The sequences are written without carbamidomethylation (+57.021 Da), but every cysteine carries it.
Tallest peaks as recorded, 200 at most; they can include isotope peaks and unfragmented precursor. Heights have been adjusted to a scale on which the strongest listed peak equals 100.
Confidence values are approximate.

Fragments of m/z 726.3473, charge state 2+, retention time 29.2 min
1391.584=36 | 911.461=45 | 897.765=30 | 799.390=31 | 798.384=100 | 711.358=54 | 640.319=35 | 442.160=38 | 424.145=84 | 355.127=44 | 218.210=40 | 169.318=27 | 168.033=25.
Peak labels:
640.32,y6
711.36,y7
798.38,y8
911.46,y9
355.13,b3
442.16,b4
424.15,b4-H2O
799.39,y8 isotope
Proposed peptide: [-17.0265]-QENSVISAHEAAGR
Match confidence: strong, 90%
Alternatives: none
Molecular formula: C59H94N20O23; Theoretical neutral mass: 1450.6801 Da; Intensity explained: 73%; Protein: Sphingolipid long chain base-responsive protein PIL1 (KXV57_007191, A0A229XT78); Observed mass: 1450.680 Da

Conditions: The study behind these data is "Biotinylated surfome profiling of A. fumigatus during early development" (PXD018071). Origin (species): Aspergillus fumigatus CEA10. enzyme=trypsin. Tandem mass spectra were obtained on Q Exactive HF.